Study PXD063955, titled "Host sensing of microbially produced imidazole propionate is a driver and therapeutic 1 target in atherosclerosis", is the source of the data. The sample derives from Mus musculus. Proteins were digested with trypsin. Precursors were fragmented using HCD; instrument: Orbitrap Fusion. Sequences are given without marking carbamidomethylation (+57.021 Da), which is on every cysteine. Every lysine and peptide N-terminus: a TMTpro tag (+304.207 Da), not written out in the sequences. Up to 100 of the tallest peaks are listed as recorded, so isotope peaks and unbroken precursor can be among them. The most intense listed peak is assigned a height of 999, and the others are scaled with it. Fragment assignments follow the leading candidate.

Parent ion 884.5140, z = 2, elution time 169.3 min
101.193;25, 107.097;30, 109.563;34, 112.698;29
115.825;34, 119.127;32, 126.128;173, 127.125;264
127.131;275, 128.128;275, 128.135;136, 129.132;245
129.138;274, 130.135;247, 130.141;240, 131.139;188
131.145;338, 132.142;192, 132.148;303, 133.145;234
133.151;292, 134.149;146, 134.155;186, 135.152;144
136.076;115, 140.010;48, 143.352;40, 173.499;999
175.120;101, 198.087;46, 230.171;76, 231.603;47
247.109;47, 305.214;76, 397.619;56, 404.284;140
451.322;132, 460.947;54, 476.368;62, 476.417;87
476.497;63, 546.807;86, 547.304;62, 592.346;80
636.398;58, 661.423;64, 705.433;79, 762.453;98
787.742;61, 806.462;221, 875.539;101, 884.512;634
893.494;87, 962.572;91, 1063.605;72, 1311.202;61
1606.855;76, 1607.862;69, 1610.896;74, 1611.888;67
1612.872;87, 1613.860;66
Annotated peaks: 451.32: y1; 806.46: y4; 893.49: y5; 1063.61: y7; 404.28: b1; 592.35: b3; 705.43: b4; 762.45: b5; 875.54: b6; 962.57: b7; 884.51: precursor^2; 305.21: tag ion; 126.13: reporter; 127.13: reporter; 127.13: reporter; 128.13: reporter; 128.14: reporter; 129.13: reporter; 129.14: reporter; 130.14: reporter; 130.14: reporter; 131.14: reporter; 131.15: reporter; 132.14: reporter; 132.15: reporter; 133.15: reporter; 133.15: reporter; 134.15: reporter; 134.16: reporter; 135.15: reporter
Sequences that fit:
- VMGLGLSPEEK: firm, 99%
Modifications: only the fixed ones; Calculated monoisotopic mass: 1767.0098 Da; Error: +2.1 ppm; Explained intensity: 68%; Cleavages seen: 7 of 10; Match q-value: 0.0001; From protein: Apoptosis-inducing factor 1, mitochondrial (Aifm1, Q9Z0X1); Protein positions: 98-108; Organism: Mus musculus